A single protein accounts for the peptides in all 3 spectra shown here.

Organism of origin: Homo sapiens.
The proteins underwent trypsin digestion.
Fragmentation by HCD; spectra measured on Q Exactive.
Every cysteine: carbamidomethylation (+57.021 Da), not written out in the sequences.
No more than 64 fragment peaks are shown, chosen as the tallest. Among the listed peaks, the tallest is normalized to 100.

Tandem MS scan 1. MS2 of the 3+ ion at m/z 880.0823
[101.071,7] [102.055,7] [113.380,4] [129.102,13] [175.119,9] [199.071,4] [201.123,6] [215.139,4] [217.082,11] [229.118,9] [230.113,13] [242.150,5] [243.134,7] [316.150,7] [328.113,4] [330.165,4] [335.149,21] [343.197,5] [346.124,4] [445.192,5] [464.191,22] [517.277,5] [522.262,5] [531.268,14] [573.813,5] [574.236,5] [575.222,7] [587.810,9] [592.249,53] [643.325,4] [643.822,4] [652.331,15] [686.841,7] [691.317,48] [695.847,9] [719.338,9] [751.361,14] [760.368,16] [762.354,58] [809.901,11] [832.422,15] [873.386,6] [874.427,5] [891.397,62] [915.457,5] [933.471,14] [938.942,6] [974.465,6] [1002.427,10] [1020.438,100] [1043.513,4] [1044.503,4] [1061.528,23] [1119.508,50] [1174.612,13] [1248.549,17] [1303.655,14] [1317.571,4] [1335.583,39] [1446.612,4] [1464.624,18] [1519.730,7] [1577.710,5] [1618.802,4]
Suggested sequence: KKMESDLTQLQ[Deamidated]SEVEEAVQECR
ID confidence: almost certain
Fragment matches:
ion	m/z
y1	175.119
y2	335.149
y3	464.191
y4	592.249
y5	691.317
y6	762.354
y7	891.397
y8	1020.438
y9	1119.508
y10	1248.549
y11	1335.583
y12	1464.624
y13	1577.710
b2++	129.102
b4	517.277
b6	719.338
b7	832.422
b8	933.471
b9	1061.528
b9++	531.268
b10	1174.612
b10++	587.810
b11	1303.655
b11++	652.331
b12++	695.847
b13	1519.730
b13++	760.368
b14	1618.802
b14++	809.901
b15++	874.427
b16++	938.942
b17++	974.465
y4-H2O	574.236
y4-NH3	575.222
y7-H2O	873.386
y8-H2O	1002.427
y11-H2O	1317.571
y12-H2O	1446.612
b8-H2O	915.457
b9-H2O	1043.513
b9-NH3	1044.503
b9-H2O++	522.262
b11-H2O++	643.325
b11-NH3++	643.822
b12-H2O++	686.841
b13-H2O++	751.361
ES-H2O internal	199.071
DL-CO internal	201.123
LT internal	215.139
ES internal	217.082
DL internal	229.118
TQ internal	230.113
QL internal	242.150
LQ[Deamidated] internal	243.134
SDL internal	316.150
Q[Deamidated]SE-H2O internal	328.113
DLT internal	330.165
LTQ internal	343.197
Q[Deamidated]SE internal	346.124
ESDL internal	445.192
imm Q	101.071
imm E	102.055

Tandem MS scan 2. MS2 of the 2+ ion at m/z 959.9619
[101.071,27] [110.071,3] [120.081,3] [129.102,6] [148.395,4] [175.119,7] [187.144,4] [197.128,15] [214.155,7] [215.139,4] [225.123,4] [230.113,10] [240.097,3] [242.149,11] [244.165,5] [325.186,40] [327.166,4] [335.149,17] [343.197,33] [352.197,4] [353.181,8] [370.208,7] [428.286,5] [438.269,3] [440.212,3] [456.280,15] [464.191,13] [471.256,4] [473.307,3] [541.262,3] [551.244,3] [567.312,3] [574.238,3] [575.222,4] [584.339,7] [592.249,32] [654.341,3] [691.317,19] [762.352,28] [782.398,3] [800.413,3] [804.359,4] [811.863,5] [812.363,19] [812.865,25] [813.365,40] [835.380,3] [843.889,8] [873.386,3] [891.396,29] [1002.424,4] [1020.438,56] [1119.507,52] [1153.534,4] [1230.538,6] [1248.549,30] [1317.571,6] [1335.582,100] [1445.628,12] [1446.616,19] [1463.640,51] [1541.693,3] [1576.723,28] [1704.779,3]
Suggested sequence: LTQLQSEVEEAVQECR
ID confidence: almost certain
Fragment matches:
ion	m/z
y1	175.119
y2	335.149
y3	464.191
y4	592.249
y5	691.317
y6	762.352
y7	891.396
y8	1020.438
y9	1119.507
y10	1248.549
y11	1335.582
y12	1463.640
y13	1576.723
y14	1704.779
b2	215.139
b3	343.197
b4	456.280
b5	584.339
b7	800.413
y4-H2O	574.238
y4-NH3	575.222
y7-H2O	873.386
y8-H2O	1002.424
y10-H2O	1230.538
y11-H2O	1317.571
y12-H2O	1445.628
y12-NH3	1446.616
y14-H2O++	843.889
b2-H2O	197.128
b3-H2O	325.186
b4-H2O	438.269
b5-NH3	567.312
b6-NH3	654.341
b7-H2O	782.398
a2	187.144
a4	428.286
QL-CO internal	214.155
TQ internal	230.113
QL internal	242.149
QLQ internal	370.208
TQLQ internal	471.256
imm Q	101.071

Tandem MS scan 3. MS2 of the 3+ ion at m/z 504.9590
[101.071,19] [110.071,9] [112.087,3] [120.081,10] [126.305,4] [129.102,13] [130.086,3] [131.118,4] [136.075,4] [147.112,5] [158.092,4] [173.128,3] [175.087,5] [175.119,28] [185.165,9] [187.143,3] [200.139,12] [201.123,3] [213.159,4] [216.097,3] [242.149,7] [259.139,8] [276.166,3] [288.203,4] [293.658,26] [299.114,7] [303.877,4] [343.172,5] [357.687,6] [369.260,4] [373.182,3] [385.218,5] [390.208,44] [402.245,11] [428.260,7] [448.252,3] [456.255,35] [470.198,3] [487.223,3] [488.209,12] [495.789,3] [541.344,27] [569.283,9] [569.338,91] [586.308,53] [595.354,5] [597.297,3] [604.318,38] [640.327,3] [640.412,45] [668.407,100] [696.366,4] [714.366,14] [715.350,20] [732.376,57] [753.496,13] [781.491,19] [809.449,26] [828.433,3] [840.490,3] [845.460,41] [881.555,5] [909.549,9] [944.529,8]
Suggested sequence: RDALLVIQW[Oxidation]NIR
ID confidence: highly likely
Fragment matches:
ion	m/z
y1	175.119
y2	288.203
y3	402.245
y4	604.318
y5	732.376
y6	845.460
y7	944.529
b3	343.172
b4	456.255
b5	569.338
b6	668.407
b7	781.491
b8	909.549
y1-NH3	158.092
y3-NH3	385.218
y4-H2O	586.308
y5-NH3	715.350
y6-NH3	828.433
b5-H2O++	276.166
a4	428.260
a5	541.344
a6	640.412
a7	753.496
a8	881.555
LV-CO internal	185.165
LV internal	213.159
IQ internal	242.149
imm Q	101.071
imm R-NH3	112.087

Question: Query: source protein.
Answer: Myosin-6 (MYH6, P13533).